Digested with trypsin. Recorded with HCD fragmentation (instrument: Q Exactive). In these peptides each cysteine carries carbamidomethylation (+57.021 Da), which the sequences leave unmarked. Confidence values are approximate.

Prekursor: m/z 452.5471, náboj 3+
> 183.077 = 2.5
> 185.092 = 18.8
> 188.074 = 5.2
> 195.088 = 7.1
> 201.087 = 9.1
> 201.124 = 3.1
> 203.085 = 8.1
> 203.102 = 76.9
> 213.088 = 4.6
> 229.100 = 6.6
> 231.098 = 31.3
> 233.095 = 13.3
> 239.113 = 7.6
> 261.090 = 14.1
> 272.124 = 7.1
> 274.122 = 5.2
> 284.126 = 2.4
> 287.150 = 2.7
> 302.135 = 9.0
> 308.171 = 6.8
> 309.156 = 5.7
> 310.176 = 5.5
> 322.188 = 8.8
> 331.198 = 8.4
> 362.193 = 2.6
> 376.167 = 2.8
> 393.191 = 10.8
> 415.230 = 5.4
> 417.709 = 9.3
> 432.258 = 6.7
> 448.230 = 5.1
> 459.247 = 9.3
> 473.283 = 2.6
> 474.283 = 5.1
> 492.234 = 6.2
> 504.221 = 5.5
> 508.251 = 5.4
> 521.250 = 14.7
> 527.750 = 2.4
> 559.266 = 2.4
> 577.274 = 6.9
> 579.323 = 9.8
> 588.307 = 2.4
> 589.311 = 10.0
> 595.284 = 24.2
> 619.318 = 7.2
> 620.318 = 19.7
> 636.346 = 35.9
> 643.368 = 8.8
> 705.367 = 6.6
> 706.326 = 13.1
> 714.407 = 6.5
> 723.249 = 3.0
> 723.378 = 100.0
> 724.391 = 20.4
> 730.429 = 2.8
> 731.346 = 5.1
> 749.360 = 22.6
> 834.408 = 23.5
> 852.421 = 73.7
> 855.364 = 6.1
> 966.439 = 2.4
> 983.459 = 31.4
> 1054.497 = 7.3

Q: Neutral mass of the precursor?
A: With 1.00728 as the proton mass, (m/z − 1.00728) × 3 = 1354.619 Da.

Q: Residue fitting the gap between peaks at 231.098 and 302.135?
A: The match is alanine (A): gap 71.037, residue mass 71.037.

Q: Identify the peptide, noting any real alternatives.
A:
- TEAAMESGFREK (confidence 0.99)

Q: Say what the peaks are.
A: 183.077 [int EA-18] | 201.087 [int EA] | 203.085 [int AM] | 203.102 [a2] | 213.088 [b2-18] | 231.098 [b2] | 233.095 [int ME-28] | 261.090 [int ME] | 272.124 [int EAA] | 274.122 [int AAM] | 284.126 [b3-18] | 302.135 [b3] | 362.193 [y6^2] | 415.230 [y3-17] | 417.709 [y7-18^2] | 432.258 [y3] | 448.230 [int SGFR] | 492.234 [y8^2] | 527.750 [y9^2] | 579.323 [y4] | 619.318 [y5-17] | 636.346 [y5] | 705.367 [y6-18] | 723.378 [y6] | 834.408 [y7-18] | 852.421 [y7] | 966.439 [y8-17] | 983.459 [y8] | 1054.497 [y9]
Apparently also in the isolation window: GVEVQSMR (2+, m/z 453.23): 393.191 [y3] | 521.250 [y4] | 620.318 [y5] | 749.360 [y6]